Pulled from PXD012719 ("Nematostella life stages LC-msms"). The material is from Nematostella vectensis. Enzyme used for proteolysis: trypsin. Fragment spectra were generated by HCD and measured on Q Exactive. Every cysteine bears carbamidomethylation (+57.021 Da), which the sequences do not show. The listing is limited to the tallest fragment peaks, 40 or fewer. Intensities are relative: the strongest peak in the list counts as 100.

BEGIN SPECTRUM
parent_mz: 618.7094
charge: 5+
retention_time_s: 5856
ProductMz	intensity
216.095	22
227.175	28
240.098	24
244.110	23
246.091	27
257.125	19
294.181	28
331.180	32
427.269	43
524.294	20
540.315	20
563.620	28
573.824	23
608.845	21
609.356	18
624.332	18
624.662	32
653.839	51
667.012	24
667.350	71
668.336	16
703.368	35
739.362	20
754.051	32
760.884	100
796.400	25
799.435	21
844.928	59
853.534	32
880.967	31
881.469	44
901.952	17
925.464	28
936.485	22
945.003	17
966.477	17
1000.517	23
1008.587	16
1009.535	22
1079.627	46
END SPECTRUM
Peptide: GMGIQQSQGWQQYMIHHPEPHVLLFK [0.90]
Formula: C141H209N39O36S2; Theoretical neutral mass: 3088.5164 Da; Mass error: -1.9 ppm; Share of listed intensity explained: 34%; Protein match: Cyclin-dependent kinases regulatory subunit (NEMVEDRAFT_v1g240356, A7RSA5); Observed mass: 3088.511 Da
Interpreted peaks: b3 = 246.09; y2 = 294.18; y7^2 = 427.27; y9^2 = 540.32; y10^2 = 608.85; y18^3 = 754.05; y13^2 = 799.44; y7 = 853.53; y14^2 = 880.97; y14^2 13C = 881.47; y15-NH3^2 = 936.49; y15^2 = 945.00; y16-NH3^2 = 1000.52; y9 = 1079.63